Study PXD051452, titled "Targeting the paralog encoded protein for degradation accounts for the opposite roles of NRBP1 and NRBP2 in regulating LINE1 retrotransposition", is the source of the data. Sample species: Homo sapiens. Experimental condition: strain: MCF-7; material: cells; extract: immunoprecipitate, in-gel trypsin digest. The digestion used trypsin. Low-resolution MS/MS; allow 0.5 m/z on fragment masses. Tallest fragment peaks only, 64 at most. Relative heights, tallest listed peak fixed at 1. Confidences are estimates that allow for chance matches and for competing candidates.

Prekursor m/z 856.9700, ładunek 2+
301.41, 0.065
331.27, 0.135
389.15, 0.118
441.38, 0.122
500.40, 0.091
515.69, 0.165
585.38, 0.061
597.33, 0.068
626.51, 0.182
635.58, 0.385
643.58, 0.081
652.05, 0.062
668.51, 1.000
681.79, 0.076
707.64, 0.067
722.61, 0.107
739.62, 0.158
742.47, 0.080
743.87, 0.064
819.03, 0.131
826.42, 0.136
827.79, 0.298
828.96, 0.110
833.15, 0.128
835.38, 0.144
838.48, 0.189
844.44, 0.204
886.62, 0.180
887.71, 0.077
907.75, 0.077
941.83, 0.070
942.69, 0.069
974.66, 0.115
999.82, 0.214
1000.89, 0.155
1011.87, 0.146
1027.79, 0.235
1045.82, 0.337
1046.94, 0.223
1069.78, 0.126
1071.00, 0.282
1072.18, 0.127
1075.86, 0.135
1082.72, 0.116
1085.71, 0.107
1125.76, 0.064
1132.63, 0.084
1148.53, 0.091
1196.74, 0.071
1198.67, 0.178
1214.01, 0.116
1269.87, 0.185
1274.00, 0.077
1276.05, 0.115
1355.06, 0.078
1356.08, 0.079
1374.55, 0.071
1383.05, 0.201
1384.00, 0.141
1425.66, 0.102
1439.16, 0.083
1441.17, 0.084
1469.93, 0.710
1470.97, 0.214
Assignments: 668.51 is b5, 1469.93 is b13, 635.58 is b11^2, 1045.82 is y10, 827.79 is y8, 1027.79 is y10-H2O, 1046.94 is y10 M+1, 1470.97 is b13 M+1, 999.82 is b8, 1383.05 is b12, 1269.87 is b11, 886.62 is b7, 1198.67 is b10, 515.69 is y5, 739.62 is b6, 1000.89 is b8 M+1, 1384.00 is b12 M+1, 331.27 is y3, 974.66 is y9, 828.96 is y8 M+1, 722.61 is b6-NH3, 643.58 is y6, 1355.06 is a12, 887.71 is b7 M+1, 1274.00 is y12
Suggested sequence: [+26.0157]-RQELDAFLAQALSPK
How sure: moderate